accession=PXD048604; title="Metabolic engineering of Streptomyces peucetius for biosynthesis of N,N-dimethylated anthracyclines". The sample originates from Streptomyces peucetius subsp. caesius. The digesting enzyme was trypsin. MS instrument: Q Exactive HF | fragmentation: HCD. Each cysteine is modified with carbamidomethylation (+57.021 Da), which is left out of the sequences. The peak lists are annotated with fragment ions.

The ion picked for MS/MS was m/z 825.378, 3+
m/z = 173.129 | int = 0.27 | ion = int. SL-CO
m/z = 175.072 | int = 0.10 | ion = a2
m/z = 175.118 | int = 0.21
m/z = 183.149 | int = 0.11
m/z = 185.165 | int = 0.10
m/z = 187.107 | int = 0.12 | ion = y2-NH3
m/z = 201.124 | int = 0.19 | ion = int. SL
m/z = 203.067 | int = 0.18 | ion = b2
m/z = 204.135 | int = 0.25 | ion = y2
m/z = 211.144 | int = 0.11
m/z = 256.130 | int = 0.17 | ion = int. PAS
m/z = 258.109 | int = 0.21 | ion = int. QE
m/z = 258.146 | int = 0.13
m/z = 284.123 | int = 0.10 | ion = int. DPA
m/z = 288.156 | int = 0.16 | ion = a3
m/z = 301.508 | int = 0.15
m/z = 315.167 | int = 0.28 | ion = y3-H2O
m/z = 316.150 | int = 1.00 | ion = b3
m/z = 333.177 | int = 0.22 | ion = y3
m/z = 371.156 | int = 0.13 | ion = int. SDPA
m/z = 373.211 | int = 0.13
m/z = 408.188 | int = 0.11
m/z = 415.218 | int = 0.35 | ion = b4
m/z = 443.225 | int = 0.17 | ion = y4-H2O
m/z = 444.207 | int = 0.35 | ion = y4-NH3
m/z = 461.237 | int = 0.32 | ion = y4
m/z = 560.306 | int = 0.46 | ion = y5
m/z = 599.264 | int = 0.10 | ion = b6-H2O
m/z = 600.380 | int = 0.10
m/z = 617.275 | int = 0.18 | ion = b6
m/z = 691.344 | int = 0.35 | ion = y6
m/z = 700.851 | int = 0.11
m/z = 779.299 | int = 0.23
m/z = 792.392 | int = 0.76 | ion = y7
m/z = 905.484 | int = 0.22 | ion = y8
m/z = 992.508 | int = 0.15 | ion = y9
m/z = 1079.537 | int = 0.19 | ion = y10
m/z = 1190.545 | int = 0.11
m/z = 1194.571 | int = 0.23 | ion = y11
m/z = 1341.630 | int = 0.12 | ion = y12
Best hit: SDIVSDPASCTFDSSLTMVQEGK (0.99)
Modifications: only the fixed ones
Molecular formula: C102H164N26O41S2
Share of listed intensity explained: 82%
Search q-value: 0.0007
Stretches of unproven order: S1-D2, S5-D6, P7-T11, G22-K23